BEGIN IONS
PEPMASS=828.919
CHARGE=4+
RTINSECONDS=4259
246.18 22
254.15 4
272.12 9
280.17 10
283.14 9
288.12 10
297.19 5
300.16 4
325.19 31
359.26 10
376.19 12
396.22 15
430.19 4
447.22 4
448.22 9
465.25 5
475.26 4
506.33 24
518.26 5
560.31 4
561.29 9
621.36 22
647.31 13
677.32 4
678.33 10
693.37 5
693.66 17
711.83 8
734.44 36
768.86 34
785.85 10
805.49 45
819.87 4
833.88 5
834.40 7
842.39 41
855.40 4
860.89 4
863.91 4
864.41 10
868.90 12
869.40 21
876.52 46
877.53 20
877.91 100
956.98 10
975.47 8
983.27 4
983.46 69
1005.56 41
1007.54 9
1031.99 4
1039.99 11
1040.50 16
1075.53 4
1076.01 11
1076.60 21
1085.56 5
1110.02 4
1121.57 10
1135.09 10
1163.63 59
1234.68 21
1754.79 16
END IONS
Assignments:
  246.18 y2+ +VK
  359.26 y3+ +I
  506.33 y4+ +F
  621.36 y5+ +D
  734.44 y6+ +L
  805.49 y7+ +A
  876.52 y8+ +A
  1005.56 y9+ +E
  1076.60 y10+ +A
  1163.63 y11+ +S
  1234.68 y12+ +A
  693.37 b7+
  1121.57 b11+
  561.29 b11++
  647.31 b13++ +GD
  711.83 b14++ +E
  768.86 b16++ +GG
  842.39 b17++ +F
  1754.79 b18+ +A
  877.91 b18++
  983.46 b20++ +PN
  1039.99 b21++ +L
  693.66 b21+++
  1075.53 b22++ +A
  833.88 b17-NH3++
  868.90 b18-H2O++
  869.40 b18-NH3++
  1110.02 b23-H2O++
  272.12 internal-VGD
  283.14 internal-APN
  288.12 internal-SAE
  300.16 internal-ALD
  325.19 internal-PNL
  376.19 internal-LDF
  396.22 internal-APNL
  447.22 internal-ALDF
  475.26 internal-DFIV
  1040.50 b21++ iso1
Top candidate: ALKDAGHNTNVGDEGGFAPNLASAEAALDFIVK [confident]
PTMs: none
Calculated monoisotopic mass: 3311.6422 Da
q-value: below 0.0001
Protein's organism: Caulobacter vibrioides

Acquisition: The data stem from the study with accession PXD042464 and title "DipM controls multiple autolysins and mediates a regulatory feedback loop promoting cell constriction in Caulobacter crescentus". The specimen is from Caulobacter vibrioides. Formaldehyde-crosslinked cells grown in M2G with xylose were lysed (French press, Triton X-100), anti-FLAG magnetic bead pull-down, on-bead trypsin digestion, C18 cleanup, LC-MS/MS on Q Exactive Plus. Experimental condition: strain: NA1000 derivative; material: cells; extract: anti-FLAG co-immunoprecipitation after formaldehyde crosslinking. Digestion protease: trypsin. Instrument used: Q Exactive Plus. Fragmentation used: HCD.